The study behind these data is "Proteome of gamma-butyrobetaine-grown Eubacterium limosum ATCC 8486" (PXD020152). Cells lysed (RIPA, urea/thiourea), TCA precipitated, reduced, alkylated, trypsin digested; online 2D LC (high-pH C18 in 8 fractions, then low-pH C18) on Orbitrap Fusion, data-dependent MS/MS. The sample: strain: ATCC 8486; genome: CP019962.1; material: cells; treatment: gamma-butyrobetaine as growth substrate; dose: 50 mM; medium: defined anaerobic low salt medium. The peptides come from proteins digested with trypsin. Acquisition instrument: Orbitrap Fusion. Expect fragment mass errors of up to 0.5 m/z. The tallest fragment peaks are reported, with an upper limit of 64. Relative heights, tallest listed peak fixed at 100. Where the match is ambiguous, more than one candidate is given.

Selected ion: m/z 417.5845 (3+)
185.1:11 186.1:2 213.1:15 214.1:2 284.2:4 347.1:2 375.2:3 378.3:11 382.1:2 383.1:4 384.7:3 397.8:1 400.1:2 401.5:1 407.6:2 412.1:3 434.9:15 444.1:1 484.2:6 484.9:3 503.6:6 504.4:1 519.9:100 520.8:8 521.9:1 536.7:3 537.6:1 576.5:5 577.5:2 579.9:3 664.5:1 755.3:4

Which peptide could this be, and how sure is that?
VLAVIPAGAHFR 0.99

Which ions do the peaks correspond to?
y10++ = 519.9 | b2 = 213.1 | y8++ = 434.9 | a2 = 185.1 | y7++ = 378.3 | y9++ = 484.2 | y11++ = 576.5 | b3 = 284.2 | b4 = 383.1 | y7 = 755.3 | y11+++ = 384.7

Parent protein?
Uncharacterized protein (PTZ04_15255, A0ABT5URM3), residues 139 to 150 (shared; other genes: 1).

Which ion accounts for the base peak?
Peak m/z 519.9 -> y10++: the last 10 residues (AVIPAGAHFR), charge 2+.